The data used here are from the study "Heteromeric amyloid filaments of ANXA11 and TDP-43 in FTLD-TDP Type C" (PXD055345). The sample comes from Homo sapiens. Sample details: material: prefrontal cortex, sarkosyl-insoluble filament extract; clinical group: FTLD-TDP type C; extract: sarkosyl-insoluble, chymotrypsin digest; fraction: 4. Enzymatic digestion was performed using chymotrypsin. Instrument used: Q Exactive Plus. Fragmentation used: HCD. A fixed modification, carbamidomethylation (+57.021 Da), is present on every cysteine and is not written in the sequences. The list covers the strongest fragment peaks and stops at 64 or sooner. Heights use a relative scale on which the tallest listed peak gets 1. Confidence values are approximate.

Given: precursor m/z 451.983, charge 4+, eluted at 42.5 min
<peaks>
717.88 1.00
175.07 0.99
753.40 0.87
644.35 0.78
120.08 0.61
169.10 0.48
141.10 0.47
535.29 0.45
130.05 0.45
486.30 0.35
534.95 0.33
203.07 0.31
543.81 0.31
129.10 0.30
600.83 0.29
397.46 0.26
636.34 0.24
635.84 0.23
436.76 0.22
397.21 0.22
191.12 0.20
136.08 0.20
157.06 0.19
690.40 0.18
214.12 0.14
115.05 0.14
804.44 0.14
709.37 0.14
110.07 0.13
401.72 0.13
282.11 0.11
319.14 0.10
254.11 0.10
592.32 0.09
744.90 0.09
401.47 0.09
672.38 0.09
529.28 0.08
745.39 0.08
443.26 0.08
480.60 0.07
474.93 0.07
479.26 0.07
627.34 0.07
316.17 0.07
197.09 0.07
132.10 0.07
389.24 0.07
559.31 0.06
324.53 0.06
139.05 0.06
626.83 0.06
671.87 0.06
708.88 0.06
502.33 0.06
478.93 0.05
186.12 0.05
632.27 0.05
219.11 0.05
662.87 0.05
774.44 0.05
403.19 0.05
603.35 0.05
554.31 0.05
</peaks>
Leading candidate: DSPAFSNDVIRKRHY (99%)
PTMs: none | Monoisotopic mass: 1803.9016 Da | Explained intensity: 73% | Bonds covered: 9 of 14 | Source protein: IQ motif and SEC7 domain-containing protein 1 (IQSEC1, Q6DN90) | Taxon: Homo sapiens | Precursor neutral mass: 1803.903 Da
What each peak is: 110.07 (H immonium); 120.08 (F immonium); 136.08 (Y immonium); 141.10 (int(PA-28)); 169.10 (int(PA)); 175.07 (a2); 191.12 (int(AF-28)); 203.07 (b2); 219.11 (int(AF)); 282.11 (b3-18); 316.17 (int(PAF)); 319.14 (y2); 324.53 (y7^3+); 401.47 (y13^4+); 401.72 (y13^4+ isotope); 436.76 (y6^2+); 478.93 (y11^3+); 479.26 (y11^3+ isotope); 486.30 (y7^2+); 534.95 (y13^3+); 535.29 (y13^3+ isotope); 543.81 (y8^2+); 592.32 (y9-17^2+); 600.83 (y9^2+); 632.27 (int(PAFSND)); 635.84 (y10-17^2+); 636.34 (y10-17^2+ isotope); 644.35 (y10^2+); 708.88 (y11-18^2+); 709.37 (y11-17^2+); 717.88 (y11^2+); 753.40 (y12^2+)